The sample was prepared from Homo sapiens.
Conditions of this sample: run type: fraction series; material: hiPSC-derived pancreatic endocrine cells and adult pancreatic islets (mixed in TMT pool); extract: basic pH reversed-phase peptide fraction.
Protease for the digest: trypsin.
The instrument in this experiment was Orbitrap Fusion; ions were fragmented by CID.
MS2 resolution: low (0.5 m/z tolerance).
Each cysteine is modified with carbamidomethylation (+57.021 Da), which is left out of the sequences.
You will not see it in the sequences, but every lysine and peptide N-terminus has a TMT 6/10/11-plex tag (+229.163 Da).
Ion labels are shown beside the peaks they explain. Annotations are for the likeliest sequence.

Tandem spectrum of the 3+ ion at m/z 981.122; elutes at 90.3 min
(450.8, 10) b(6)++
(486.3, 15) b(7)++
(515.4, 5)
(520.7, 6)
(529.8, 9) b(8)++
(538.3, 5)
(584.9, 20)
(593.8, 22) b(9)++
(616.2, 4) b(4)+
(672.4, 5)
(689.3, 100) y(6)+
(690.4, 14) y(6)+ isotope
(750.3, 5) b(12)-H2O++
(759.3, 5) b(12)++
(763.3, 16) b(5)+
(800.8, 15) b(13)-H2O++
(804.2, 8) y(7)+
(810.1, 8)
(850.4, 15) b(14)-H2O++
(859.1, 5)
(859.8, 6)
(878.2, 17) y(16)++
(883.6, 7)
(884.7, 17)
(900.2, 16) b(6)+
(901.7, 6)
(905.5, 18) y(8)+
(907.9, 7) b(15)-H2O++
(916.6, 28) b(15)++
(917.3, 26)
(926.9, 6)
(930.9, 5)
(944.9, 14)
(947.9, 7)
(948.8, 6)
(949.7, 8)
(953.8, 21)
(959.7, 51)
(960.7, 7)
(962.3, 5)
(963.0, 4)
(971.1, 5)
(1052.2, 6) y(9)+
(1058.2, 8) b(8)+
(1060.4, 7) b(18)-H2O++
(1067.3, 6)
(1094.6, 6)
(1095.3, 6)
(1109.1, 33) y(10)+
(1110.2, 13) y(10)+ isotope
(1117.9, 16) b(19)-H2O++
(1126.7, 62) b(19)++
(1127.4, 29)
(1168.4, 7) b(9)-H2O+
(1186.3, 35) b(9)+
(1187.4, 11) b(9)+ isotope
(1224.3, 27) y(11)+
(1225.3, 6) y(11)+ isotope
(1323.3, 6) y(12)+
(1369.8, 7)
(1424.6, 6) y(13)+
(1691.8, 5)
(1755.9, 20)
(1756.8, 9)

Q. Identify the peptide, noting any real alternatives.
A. VGETFHASQPSM(ox)TVDGFTDPSNSER (very high)

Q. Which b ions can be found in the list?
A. b4, b5, b6, b7, b8, b9, b12, b15 and b19.